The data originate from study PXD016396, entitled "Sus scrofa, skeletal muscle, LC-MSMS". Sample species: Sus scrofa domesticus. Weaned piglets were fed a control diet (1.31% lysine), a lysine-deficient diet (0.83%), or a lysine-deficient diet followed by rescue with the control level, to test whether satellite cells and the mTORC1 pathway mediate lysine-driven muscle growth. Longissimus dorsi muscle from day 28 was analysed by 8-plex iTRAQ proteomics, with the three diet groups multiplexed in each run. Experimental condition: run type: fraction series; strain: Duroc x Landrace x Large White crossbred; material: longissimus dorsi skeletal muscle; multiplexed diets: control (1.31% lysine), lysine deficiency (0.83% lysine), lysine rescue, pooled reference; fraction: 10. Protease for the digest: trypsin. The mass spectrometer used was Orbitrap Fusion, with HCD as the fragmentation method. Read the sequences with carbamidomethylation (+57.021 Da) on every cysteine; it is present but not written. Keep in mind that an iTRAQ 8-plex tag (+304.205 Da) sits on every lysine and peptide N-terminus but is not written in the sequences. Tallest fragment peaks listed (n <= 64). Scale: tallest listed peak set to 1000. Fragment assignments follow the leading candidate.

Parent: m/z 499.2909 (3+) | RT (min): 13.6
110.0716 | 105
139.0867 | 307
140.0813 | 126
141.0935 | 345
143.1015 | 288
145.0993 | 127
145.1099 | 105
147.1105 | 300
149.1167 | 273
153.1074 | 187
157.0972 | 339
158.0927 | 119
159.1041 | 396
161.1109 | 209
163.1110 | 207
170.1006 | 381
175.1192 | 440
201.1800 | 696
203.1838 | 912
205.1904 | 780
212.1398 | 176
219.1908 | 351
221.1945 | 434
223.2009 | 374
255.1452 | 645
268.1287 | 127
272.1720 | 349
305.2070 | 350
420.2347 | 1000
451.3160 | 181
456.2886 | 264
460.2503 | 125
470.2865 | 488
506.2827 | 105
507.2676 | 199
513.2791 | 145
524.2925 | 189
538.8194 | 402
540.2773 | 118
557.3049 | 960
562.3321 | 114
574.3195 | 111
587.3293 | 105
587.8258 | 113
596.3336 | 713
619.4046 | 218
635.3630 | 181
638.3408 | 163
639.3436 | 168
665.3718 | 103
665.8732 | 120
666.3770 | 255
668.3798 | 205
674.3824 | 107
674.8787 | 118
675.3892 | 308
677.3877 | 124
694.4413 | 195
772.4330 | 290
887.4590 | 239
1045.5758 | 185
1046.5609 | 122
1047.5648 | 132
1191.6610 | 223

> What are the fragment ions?
175.1192 y1 | 272.1720 y2 | 460.2503 y4 | 557.3049 y5 | 538.8194 y7++ | 420.2347 b1 | 507.2676 b2 | 470.2865 b3++ | 562.3321 b5++ | 158.0927 y1-NH3 | 255.1452 y2-NH3 | 540.2773 y5-NH3

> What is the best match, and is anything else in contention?
DSKPSTPR 99%

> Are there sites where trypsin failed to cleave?
None present.

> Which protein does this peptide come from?
Nucleophosmin (A0A8D0Q4C3), residues 214 to 221 (not unique: other genes encoding it, 3).

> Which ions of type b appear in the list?
b1, b2, b3 and b5.